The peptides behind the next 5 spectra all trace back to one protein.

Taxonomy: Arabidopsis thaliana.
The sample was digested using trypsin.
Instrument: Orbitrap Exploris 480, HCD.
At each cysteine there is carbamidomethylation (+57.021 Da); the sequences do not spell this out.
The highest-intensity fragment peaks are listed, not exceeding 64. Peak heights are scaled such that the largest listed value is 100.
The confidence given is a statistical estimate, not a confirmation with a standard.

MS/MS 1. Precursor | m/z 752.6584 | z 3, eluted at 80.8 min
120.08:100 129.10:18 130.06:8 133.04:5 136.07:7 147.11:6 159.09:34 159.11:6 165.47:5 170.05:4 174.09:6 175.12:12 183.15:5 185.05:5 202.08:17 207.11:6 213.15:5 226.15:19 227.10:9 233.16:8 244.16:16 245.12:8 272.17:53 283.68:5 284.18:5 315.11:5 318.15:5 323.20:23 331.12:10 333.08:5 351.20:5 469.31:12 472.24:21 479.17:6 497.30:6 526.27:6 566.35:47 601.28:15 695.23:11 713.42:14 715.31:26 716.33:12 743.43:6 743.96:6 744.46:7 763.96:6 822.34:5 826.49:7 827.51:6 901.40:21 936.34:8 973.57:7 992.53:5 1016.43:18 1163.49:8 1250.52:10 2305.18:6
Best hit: NSEFCGPLTSFDWNEAEPR 99%
Marked peaks:
120.08 100 imm F
129.10 18 unassigned
130.06 8 unassigned
133.04 5 imm C(cam)
136.07 7 unassigned
147.11 6 unassigned
159.09 34 imm W
159.11 6 unassigned
165.47 5 unassigned
170.05 4 unassigned
174.09 6 a(2)
175.12 12 y(1)
183.15 5 unassigned
185.05 5 b(2)-NH3
202.08 17 b(2)
207.11 6 unassigned
213.15 5 unassigned
226.15 19 unassigned
227.10 9 internal-EP
233.16 8 unassigned
244.16 16 unassigned
245.12 8 unassigned
272.17 53 y(2)
283.68 5 unassigned
284.18 5 unassigned
315.11 5 unassigned
318.15 5 unassigned
323.20 23 unassigned
331.12 10 b(3)
333.08 5 unassigned
351.20 5 unassigned
469.31 12 unassigned
472.24 21 y(4)
479.17 6 unassigned
497.30 6 unassigned
526.27 6 unassigned
566.35 47 unassigned
601.28 15 y(5)
695.23 11 b(6)
713.42 14 unassigned
715.31 26 unassigned
716.33 12 unassigned
743.43 6 unassigned
743.96 6 unassigned
744.46 7 unassigned
763.96 6 unassigned
822.34 5 unassigned
826.49 7 unassigned
827.51 6 unassigned
901.40 21 y(7)
936.34 8 unassigned
973.57 7 unassigned
992.53 5 unassigned
1016.43 18 y(8)
1163.49 8 y(9)
1250.52 10 y(10)
2305.18 6 unassigned

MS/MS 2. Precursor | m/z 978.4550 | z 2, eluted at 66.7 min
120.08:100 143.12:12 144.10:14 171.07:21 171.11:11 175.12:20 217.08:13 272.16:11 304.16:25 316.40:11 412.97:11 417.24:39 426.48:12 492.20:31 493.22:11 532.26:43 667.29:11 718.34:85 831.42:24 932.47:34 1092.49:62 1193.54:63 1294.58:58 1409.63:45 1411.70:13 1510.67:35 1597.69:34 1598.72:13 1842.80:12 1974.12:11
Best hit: IGTSSTDTTCTIWDIER 99%
Marked peaks:
120.08 100 unassigned
143.12 12 a(2)
144.10 14 unassigned
171.07 21 unassigned
171.11 11 b(2)
175.12 20 y(1)
217.08 13 internal-TD
272.16 11 b(3)
304.16 25 y(2)
316.40 11 unassigned
412.97 11 unassigned
417.24 39 y(3)
426.48 12 unassigned
492.20 31 unassigned
493.22 11 unassigned
532.26 43 y(4)
667.29 11 unassigned
718.34 85 y(5)
831.42 24 y(6)
932.47 34 y(7)
1092.49 62 y(8)
1193.54 63 y(9)
1294.58 58 y(10)
1409.63 45 y(11)
1411.70 13 unassigned
1510.67 35 y(12)
1597.69 34 y(13)
1598.72 13 unassigned
1842.80 12 y(16)
1974.12 11 unassigned

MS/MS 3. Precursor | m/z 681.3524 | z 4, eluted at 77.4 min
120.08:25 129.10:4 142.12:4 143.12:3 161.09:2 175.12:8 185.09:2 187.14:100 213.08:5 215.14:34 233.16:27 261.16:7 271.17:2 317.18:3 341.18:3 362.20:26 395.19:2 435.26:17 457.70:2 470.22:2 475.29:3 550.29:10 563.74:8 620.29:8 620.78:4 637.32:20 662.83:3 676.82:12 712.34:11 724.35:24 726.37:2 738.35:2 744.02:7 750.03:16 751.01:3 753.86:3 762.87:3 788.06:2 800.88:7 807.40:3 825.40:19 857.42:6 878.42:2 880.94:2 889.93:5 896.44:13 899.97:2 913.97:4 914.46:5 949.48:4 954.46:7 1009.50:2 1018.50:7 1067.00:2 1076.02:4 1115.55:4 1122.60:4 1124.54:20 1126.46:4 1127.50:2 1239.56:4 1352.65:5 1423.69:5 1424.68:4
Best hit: TIFIPDKECQRPDLLATSSDFLR 99%
Marked peaks:
120.08 25 imm F
129.10 4 unassigned
142.12 4 unassigned
143.12 3 unassigned
161.09 2 unassigned
175.12 8 y(1)
185.09 2 internal-PD-CO
187.14 100 a(2)
213.08 5 internal-PD
215.14 34 b(2)
233.16 27 internal-IF-CO
261.16 7 internal-IF
271.17 2 y(2)-NH3
317.18 3 unassigned
341.18 3 internal-PDK
362.20 26 b(3)
395.19 2 unassigned
435.26 17 y(3)
457.70 2 unassigned
470.22 2 internal-PDKE
475.29 3 b(4)
550.29 10 y(4)
563.74 8 unassigned
620.29 8 unassigned
620.78 4 unassigned
637.32 20 y(5)
662.83 3 unassigned
676.82 12 unassigned
712.34 11 unassigned
724.35 24 y(6)
726.37 2 unassigned
738.35 2 unassigned
744.02 7 unassigned
750.03 16 y(19)^3
751.01 3 unassigned
753.86 3 unassigned
762.87 3 unassigned
788.06 2 unassigned
800.88 7 b(13)^2
807.40 3 y(7)-H2O
825.40 19 y(7)
857.42 6 b(14)^2
878.42 2 y(8)-H2O
880.94 2 y(15)-H2O^2
889.93 5 y(15)^2
896.44 13 y(8)
899.97 2 unassigned
913.97 4 b(15)^2
914.46 5 unassigned
949.48 4 b(16)^2
954.46 7 y(16)^2
1009.50 2 y(17)-H2O^2
1018.50 7 y(17)^2
1067.00 2 y(18)-H2O^2
1076.02 4 y(18)^2
1115.55 4 unassigned
1122.60 4 y(10)
1124.54 20 y(19)^2
1126.46 4 unassigned
1127.50 2 unassigned
1239.56 4 unassigned
1352.65 5 unassigned
1423.69 5 unassigned
1424.68 4 unassigned

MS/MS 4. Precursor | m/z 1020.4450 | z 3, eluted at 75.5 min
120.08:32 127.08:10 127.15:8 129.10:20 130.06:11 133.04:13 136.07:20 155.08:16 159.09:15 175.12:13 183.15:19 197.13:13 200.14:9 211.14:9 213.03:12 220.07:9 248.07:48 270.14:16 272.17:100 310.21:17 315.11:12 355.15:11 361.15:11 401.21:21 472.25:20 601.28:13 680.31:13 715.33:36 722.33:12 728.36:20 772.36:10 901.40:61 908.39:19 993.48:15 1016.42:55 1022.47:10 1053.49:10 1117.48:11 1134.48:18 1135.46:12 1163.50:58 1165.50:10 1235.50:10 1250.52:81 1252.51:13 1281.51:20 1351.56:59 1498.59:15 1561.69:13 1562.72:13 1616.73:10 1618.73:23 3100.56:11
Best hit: SCLNSNKNSEFCGPLTSFDWNEAEPR 99%
Marked peaks:
120.08 32 imm F
127.08 10 internal-GP-CO
127.15 8 unassigned
129.10 20 unassigned
130.06 11 unassigned
133.04 13 imm C(cam)
136.07 20 unassigned
155.08 16 internal-GP
159.09 15 imm W
175.12 13 y(1)
183.15 19 internal-PL-CO
197.13 13 unassigned
200.14 9 unassigned
211.14 9 internal-PL
213.03 12 unassigned
220.07 9 a(2)
248.07 48 b(2)
270.14 16 unassigned
272.17 100 y(2)
310.21 17 unassigned
315.11 12 internal-CGP
355.15 11 unassigned
361.15 11 b(3)
401.21 21 y(3)
472.25 20 y(4)
601.28 13 y(5)
680.31 13 unassigned
715.33 36 y(6)
722.33 12 unassigned
728.36 20 unassigned
772.36 10 y(13)-H2O^2
901.40 61 y(7)
908.39 19 unassigned
993.48 15 unassigned
1016.42 55 y(8)
1022.47 10 unassigned
1053.49 10 unassigned
1117.48 11 unassigned
1134.48 18 b(10)
1135.46 12 unassigned
1163.50 58 y(9)
1165.50 10 unassigned
1235.50 10 unassigned
1250.52 81 y(10)
1252.51 13 unassigned
1281.51 20 unassigned
1351.56 59 y(11)
1498.59 15 b(13)
1561.69 13 y(13)
1562.72 13 unassigned
1616.73 10 unassigned
1618.73 23 y(14)
3100.56 11 unassigned

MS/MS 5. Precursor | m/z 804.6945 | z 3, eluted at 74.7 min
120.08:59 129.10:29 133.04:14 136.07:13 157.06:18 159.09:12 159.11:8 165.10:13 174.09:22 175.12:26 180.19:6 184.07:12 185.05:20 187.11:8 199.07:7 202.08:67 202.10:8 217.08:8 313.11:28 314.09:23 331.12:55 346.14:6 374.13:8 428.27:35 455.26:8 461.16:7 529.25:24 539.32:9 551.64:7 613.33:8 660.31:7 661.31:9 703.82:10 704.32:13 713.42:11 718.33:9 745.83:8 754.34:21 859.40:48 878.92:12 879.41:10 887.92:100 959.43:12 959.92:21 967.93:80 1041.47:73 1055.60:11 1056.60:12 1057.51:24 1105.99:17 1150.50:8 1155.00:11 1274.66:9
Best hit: NSEFCGPLTSFDWNEAEPRR 99%
Marked peaks:
120.08 59 imm F
129.10 29 unassigned
133.04 14 imm C(cam)
136.07 13 unassigned
157.06 18 unassigned
159.09 12 imm W
159.11 8 unassigned
165.10 13 unassigned
174.09 22 a(2)
175.12 26 y(1)
180.19 6 unassigned
184.07 12 b(2)-H2O
185.05 20 b(2)-NH3
187.11 8 unassigned
199.07 7 internal-SE-H2O
202.08 67 b(2)
202.10 8 unassigned
217.08 8 internal-SE
313.11 28 b(3)-H2O
314.09 23 b(3)-NH3
331.12 55 b(3)
346.14 6 unassigned
374.13 8 unassigned
428.27 35 y(3)
455.26 8 unassigned
461.16 7 b(4)-NH3
529.25 24 y(8)^2
539.32 9 unassigned
551.64 7 unassigned
613.33 8 unassigned
660.31 7 y(10)^2
661.31 9 unassigned
703.82 10 y(11)^2
704.32 13 y(11)^2 iso1
713.42 11 unassigned
718.33 9 unassigned
745.83 8 y(12)-NH3^2
754.34 21 y(12)^2
859.40 48 y(14)^2
878.92 12 y(15)-H2O^2
879.41 10 y(15)-NH3^2
887.92 100 y(15)^2
959.43 12 y(16)-NH3^2
959.92 21 unassigned
967.93 80 y(16)^2
1041.47 73 y(17)^2
1055.60 11 unassigned
1056.60 12 unassigned
1057.51 24 y(8)
1105.99 17 y(18)^2
1150.50 8 unassigned
1155.00 11 unassigned
1274.66 9 unassigned

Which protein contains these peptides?
WD repeat-containing protein LWD1 (LWD1, Q9LPV9).

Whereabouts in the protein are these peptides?
TIFIPDKECQRPDLLATSSDFLR (87-109), SCLNSNKNSEFCGPLTSFDWNEAEPR (124-149), NSEFCGPLTSFDWNEAEPR (131-149), NSEFCGPLTSFDWNEAEPRR (131-150), IGTSSTDTTCTIWDIER (151-167).

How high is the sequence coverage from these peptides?
67 of 346 residues (19%).